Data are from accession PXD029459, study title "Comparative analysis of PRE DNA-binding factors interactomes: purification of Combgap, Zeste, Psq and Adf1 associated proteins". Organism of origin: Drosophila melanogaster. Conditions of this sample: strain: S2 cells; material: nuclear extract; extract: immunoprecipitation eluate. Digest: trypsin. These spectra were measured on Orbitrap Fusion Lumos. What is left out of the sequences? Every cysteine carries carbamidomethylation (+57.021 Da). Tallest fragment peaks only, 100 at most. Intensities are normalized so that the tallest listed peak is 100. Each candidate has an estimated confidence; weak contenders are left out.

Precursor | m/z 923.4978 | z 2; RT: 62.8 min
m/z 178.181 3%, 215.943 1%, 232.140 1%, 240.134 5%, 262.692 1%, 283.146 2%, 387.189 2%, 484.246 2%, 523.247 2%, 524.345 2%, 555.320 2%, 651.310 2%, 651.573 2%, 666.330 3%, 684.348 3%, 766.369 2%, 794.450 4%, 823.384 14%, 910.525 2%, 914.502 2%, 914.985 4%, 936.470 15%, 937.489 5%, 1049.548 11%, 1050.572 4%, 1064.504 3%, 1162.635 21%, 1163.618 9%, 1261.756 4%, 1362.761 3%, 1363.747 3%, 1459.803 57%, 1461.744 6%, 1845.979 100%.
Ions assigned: y_2 +GR = 232.140, y_7 = 766.369, y_8 +G = 823.384, y_9 +L = 936.470, y_10 +I = 1049.548, y_11 +L = 1162.635, y_13 +TV = 1362.761, y_14 +P = 1459.803, y_15^2 +K = 794.450, b_3 +[Acetyl]-SEK = 387.189, b_4 +P = 484.246, b_6 +TV = 684.348, b_8 +LI = 910.525, precursor-H2O^2 = 914.502, precursor-NH3^2 = 914.985, precursor = 1845.979, PTVLI internal = 524.345
Candidate: [Acetyl]-SEKPTVLILGGCGFIGR
Confidence in the match: confident
Modified residues: acetylation on the N-terminus; Calculated mass: 1844.9819 Da; Precursor mass error: -0.4 ppm; Intensity explained: 81%; Bond coverage: 9 of 16; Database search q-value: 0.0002; Source protein: LD23561p (Dmel\CG5854, Q9VCF8); Location: 2-18; Precursor neutral mass: 1844.981 Da; Order taken from the database: S1-E2, T5-V6, G11-I15, G16-R17